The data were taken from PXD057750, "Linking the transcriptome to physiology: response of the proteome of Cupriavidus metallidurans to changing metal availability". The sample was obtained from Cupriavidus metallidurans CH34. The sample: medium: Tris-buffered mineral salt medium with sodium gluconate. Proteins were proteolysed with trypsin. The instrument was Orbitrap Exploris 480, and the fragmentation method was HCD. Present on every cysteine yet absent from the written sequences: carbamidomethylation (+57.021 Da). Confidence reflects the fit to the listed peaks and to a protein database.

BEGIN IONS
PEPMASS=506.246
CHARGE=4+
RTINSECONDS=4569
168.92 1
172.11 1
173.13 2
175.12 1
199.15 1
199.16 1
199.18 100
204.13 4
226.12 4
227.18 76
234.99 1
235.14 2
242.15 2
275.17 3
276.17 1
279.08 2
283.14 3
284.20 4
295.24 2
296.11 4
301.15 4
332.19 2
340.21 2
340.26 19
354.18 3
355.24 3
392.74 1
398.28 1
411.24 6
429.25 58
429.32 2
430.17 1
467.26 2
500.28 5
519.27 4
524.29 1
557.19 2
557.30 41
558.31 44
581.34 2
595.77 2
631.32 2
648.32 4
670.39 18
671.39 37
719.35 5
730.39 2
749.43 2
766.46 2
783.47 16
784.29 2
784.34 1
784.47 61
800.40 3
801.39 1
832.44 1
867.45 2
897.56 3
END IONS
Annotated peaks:
  175.12 y1+ +R
  276.17 y2+ +T
  519.27 y4+ +GW
  648.32 y5+ +E
  719.35 y6+ +A
  832.44 y7+ +L
  800.40 y13++
  595.77 b9++
  296.11 a2+
Putative peptide: CYVYVRPDHLAEGWTR
Reliability: 0.90
Calculated mass: 2020.9578 Da; Intensity explained: 4%; Bond coverage: 7 of 15; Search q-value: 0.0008; Source protein: Aminotransferase (DegT/DnrJ/EryC1/StrS-family) (Rmet_2724, Q1LJS9); Location: 297-312
Apparently also in the isolation window: LILLGAPGAGK, 2+, precursor 505.32. Ions: y2+ 204.13, b2+ 227.18, y3+ 275.17, y4+ 332.19, b3+ 340.26, y5+ 429.25, y6+ 500.28, y7+ 557.30, y8+ 670.39, y9+ 783.47